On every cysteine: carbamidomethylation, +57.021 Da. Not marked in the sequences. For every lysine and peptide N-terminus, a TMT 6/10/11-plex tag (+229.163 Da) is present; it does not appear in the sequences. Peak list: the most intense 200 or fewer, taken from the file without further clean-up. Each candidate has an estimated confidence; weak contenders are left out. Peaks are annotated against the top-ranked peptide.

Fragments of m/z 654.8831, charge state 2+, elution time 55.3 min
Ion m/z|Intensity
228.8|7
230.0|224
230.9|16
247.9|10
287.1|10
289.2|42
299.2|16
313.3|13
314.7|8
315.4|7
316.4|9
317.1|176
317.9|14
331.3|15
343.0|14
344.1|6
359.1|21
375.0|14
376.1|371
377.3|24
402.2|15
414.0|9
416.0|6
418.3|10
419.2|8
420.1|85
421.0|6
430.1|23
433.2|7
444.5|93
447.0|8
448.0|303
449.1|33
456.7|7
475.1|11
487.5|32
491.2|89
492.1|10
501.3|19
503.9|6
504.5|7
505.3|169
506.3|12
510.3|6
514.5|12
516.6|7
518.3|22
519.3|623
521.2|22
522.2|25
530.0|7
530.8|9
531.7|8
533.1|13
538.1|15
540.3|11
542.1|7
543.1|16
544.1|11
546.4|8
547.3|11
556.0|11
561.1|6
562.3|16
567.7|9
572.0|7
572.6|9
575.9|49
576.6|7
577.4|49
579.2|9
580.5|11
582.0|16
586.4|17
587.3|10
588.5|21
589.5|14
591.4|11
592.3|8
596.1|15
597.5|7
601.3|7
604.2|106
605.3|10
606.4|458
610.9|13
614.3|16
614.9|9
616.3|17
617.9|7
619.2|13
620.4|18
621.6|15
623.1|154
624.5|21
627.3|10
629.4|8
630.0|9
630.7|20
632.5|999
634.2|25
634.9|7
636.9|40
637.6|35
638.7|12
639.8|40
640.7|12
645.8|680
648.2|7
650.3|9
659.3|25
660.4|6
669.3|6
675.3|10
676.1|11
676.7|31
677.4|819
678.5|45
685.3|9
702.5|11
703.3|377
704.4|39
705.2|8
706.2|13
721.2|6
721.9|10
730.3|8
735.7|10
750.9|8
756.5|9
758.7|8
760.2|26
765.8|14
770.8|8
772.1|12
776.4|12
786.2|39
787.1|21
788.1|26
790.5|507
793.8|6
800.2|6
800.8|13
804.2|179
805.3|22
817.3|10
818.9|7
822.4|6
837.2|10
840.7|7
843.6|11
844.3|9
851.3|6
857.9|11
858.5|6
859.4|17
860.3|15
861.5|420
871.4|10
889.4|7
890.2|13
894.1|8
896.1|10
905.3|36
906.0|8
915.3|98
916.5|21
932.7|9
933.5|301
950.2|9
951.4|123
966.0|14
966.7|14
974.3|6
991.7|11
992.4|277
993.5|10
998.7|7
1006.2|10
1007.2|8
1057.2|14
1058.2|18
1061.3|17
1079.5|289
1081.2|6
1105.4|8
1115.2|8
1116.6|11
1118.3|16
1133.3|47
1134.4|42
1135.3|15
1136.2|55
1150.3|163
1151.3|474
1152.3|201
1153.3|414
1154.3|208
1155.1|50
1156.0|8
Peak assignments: y1+ at 376.1 | y2+ at 505.3 | y3+ at 606.4 | y4+ at 677.4 | y5+ at 790.5 | y6+ at 861.5 | y7+ at 992.4 | b1+ at 317.1 | b2+ at 448.0 | b3+ at 519.3 | b4+ at 632.5 | b5+ at 703.3 | b6+ at 804.2 | b7+ at 933.5 | y1-NH3+ at 359.1 | y4-H2O+ at 659.3 | b2-H2O+ at 430.1 | b7-H2O+ at 915.3 | a1+ at 289.2 | a2+ at 420.1 | a3+ at 491.2 | a4+ at 604.2 | precursor-H2O++ at 645.8 | y1+ M+1 at 377.3 | b2+ M+1 at 449.1 | y2+ M+1 at 506.3 | y4-H2O+ M+1 at 660.4 | y4+ M+1 at 678.5 | b5+ M+1 at 704.4 | b6+ M+1 at 805.3 | b7-H2O+ M+1 at 916.5 | y7+ M+1 at 993.5
Match: SMAIATEK
Probability: 99%
Bond coverage: 7 of 7 | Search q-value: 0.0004 | Organism: Mus musculus

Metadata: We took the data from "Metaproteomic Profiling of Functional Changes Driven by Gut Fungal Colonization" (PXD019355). The sample originates from Mus musculus. Sample details: material: jejunal tissue. Digestion: trypsin. Which instrument and fragmentation? Orbitrap Fusion Lumos and CID. Expect fragment mass errors of up to 0.5 m/z.